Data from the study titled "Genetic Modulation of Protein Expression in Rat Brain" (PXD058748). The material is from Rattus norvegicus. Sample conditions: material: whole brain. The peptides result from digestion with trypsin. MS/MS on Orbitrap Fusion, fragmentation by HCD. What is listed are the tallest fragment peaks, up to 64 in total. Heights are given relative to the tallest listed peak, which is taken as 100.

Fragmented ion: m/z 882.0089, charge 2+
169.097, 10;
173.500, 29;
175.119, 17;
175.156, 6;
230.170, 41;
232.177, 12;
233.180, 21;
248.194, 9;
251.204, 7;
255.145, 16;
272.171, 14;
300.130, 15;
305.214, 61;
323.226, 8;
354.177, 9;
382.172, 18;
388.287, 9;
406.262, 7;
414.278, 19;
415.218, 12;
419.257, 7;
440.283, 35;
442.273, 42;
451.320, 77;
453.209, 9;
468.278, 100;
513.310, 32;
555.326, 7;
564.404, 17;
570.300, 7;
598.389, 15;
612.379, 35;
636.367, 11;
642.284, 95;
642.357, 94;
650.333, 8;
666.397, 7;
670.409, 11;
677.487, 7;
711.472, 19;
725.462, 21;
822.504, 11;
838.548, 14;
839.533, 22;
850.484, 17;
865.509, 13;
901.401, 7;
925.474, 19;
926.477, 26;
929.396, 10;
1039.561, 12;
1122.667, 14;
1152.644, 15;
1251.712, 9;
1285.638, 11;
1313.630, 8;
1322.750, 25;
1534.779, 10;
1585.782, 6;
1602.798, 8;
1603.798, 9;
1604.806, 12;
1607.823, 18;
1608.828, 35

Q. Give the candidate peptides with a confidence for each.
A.
  (tmtpro)-HAVLLPADSPSVPR	99%

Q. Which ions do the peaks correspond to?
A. y1 (175.12); y2-NH3 (255.15); y2 (272.17); intact tag (305.21); a1 (414.28); b1 (442.27); b2 (513.31); y5 (555.33); b3 (612.38); y6 (642.36); b4 (725.46); b5 (838.55); y9 (925.47)